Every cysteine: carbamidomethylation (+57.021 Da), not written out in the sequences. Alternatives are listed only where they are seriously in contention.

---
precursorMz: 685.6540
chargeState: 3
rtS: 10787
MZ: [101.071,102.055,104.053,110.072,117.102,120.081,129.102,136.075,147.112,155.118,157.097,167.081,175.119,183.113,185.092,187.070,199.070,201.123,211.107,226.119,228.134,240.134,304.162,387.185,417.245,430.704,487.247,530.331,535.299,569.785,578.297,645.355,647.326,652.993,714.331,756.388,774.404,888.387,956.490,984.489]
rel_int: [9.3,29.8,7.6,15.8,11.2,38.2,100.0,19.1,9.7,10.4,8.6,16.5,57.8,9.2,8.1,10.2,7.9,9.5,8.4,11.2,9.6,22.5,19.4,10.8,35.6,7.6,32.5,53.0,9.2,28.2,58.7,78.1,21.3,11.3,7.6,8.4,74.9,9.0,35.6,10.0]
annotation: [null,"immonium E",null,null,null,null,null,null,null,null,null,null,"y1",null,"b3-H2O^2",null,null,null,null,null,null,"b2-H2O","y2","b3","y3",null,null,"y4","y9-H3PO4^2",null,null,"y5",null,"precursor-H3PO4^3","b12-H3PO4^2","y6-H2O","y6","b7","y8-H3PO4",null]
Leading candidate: KEEKEDEIS(ph)LEDLIER (high)
Precursor error: -2.7 ppm | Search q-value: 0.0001 | Source protein: Zinc finger CCCH domain-containing protein 15 (ZC3H15, Q8WU90)

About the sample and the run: Species of origin: Homo sapiens. Peptides were produced with trypsin as the protease. Measured on Q Exactive Plus (HCD).